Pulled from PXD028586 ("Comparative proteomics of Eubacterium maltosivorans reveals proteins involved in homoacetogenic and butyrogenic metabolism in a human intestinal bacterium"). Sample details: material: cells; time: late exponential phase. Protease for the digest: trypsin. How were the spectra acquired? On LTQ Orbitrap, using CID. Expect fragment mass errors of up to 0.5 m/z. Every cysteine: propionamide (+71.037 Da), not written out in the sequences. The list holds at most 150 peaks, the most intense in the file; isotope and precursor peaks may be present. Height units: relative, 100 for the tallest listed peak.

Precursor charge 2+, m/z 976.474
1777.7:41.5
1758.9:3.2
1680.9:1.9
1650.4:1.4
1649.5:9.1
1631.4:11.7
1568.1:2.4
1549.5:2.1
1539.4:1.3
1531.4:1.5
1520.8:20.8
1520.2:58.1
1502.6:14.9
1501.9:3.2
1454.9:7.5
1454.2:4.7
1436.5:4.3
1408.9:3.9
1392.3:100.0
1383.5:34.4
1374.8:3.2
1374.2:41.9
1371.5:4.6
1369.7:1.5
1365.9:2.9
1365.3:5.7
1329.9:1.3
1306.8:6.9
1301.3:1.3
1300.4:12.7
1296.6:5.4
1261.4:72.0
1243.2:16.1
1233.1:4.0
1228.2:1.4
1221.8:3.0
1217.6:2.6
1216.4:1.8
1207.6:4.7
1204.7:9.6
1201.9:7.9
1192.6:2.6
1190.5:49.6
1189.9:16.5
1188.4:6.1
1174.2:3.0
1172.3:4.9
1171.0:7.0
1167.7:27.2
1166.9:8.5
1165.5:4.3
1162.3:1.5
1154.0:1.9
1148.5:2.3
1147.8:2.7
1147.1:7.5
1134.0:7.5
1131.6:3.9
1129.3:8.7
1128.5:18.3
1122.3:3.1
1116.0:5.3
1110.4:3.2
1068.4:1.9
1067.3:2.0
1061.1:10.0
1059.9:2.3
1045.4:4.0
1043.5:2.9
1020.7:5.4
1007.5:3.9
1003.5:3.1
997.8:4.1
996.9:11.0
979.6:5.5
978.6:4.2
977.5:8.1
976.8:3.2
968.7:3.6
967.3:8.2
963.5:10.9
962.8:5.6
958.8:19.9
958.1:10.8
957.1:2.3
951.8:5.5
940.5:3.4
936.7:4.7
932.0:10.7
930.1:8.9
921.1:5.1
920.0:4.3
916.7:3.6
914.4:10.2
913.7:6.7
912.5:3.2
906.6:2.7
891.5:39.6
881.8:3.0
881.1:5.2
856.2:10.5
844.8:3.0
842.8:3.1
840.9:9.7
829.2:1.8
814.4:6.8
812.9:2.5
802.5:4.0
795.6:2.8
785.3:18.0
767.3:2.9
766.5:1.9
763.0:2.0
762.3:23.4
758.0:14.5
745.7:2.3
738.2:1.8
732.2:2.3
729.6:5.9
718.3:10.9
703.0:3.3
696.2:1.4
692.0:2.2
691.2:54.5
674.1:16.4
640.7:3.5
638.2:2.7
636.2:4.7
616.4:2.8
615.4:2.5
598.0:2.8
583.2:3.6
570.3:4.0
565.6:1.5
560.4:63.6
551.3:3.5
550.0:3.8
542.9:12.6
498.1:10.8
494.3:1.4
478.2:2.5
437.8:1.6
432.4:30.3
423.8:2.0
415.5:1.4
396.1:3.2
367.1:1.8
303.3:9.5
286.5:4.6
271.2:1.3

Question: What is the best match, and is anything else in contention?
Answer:
* GLTLIASEFEEAMQEQR (prob. 99%)

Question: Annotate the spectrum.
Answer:
m/z 303.3: y2
m/z 432.4: y3
m/z 498.1: b5
m/z 551.3: b6-H2O
m/z 560.4: y4
m/z 638.2: b7-H2O
m/z 674.1: y5-NH3
m/z 691.2: y5
m/z 692.0: y5 M+1
m/z 762.3: y6
m/z 785.3: b8
m/z 840.9: y14²⁺
m/z 891.5: y7 or y15²⁺
m/z 914.4: b9-H2O
m/z 967.3: p-H2O²⁺
m/z 1043.5: b10-H2O
m/z 1167.7: y9
m/z 1190.5: b11
m/z 1261.4: b12
m/z 1296.6: y10
m/z 1383.5: y11
m/z 1392.3: b13
m/z 1502.6: b14-H2O
m/z 1520.8: b14
m/z 1777.7: b16